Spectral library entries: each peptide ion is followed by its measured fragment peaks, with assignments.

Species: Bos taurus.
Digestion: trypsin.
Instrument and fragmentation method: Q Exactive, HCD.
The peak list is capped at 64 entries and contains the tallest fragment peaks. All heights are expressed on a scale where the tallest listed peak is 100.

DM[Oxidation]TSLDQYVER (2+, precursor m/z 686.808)
- [147.113, 37]
- [171.076, 14]
- [171.112, 6]
- [175.119, 9] "y1"
- [182.044, 30]
- [199.071, 7] "b2-CH4SO"
- [201.123, 6]
- [215.139, 72]
- [216.096, 8]
- [216.621, 20]
- [216.649, 24]
- [225.121, 7]
- [228.168, 6]
- [243.133, 60]
- [244.092, 7]
- [246.042, 8]
- [246.181, 100]
- [260.196, 7]
- [263.070, 22] "b2"
- [303.988, 11]
- [304.160, 6] "y2"
- [310.172, 6]
- [315.165, 11]
- [324.190, 14]
- [342.200, 14]
- [364.115, 8] "b3"
- [410.237, 6]
- [428.246, 13]
- [433.137, 9] "b4-H2O"
- [515.776, 8]
- [523.320, 6]
- [565.312, 28]
- [566.290, 14] "y4"
- [622.354, 5]
- [630.389, 10]
- [669.431, 12]
- [677.378, 37]
- [678.360, 13]
- [694.347, 15] "y5"
- [727.909, 5]
- [740.903, 6]
- [759.421, 8]
- [785.369, 5]
- [800.411, 7]
- [809.378, 27] "y6"
- [830.469, 29]
- [866.510, 7]
- [884.436, 14]
- [885.415, 9]
- [922.466, 19] "y7"
- [928.505, 6]
- [953.434, 11]
- [959.515, 25]
- [960.501, 15]
- [983.508, 7]
- [1009.487, 25] "y8"
- [1030.557, 57]
- [1108.578, 21]
- [1110.542, 36] "y9"
- [1111.529, 17]
- [1126.574, 89]
- [1128.565, 12]
- [1129.621, 40]
- [1225.627, 13]
Confidence: almost certain, 99%

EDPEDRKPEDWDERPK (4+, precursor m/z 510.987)
- [147.113, 4] "y1"
- [159.092, 3] "Imm-W"
- [181.061, 4]
- [187.144, 40]
- [199.071, 5]
- [199.180, 3]
- [213.033, 18]
- [215.139, 10]
- [216.201, 9]
- [221.096, 7]
- [227.067, 4] "b2-H2O"
- [227.102, 3]
- [244.093, 3]
- [245.076, 2] "b2"
- [249.090, 15]
- [249.159, 2]
- [256.153, 11] "y4-H2O^2"
- [262.151, 10]
- [263.139, 100]
- [265.159, 12] "y4^2"
- [313.666, 3] "y5-H2O^2"
- [342.127, 3] "b3"
- [349.684, 2]
- [374.170, 3]
- [377.179, 4]
- [388.231, 3]
- [395.709, 2]
- [398.209, 38]
- [400.716, 3]
- [401.176, 4] "internal EDR"
- [415.713, 3] "y6^2"
- [429.212, 7]
- [437.219, 4]
- [449.970, 10] "y14^4"
- [450.220, 8] "y14^4 13C"
- [484.223, 4] "b8^2"
- [485.918, 3] "y11^3"
- [493.211, 29]
- [502.237, 3]
- [504.926, 2]
- [506.485, 9] "precursor-H2O^4"
- [506.735, 10] "precursor-NH3^4"
- [529.316, 4] "y4"
- [563.257, 9]
- [567.272, 2] "y13^3"
- [588.348, 8]
- [593.620, 2]
- [593.946, 4]
- [597.257, 4] "b10-H2O^2"
- [599.623, 17] "y14^3"
- [632.281, 3] "b15^3"
- [634.781, 7]
- [644.338, 3] "y5"
- [650.318, 4] "y10^2"
- [659.820, 4]
- [692.300, 8]
- [698.356, 3]
- [717.388, 4]
- [745.378, 3]
- [747.812, 7] "b12-H2O^2"
- [789.317, 5]
- [795.411, 4]
- [806.342, 42]
- [919.446, 3]
Confidence: almost certain, 99%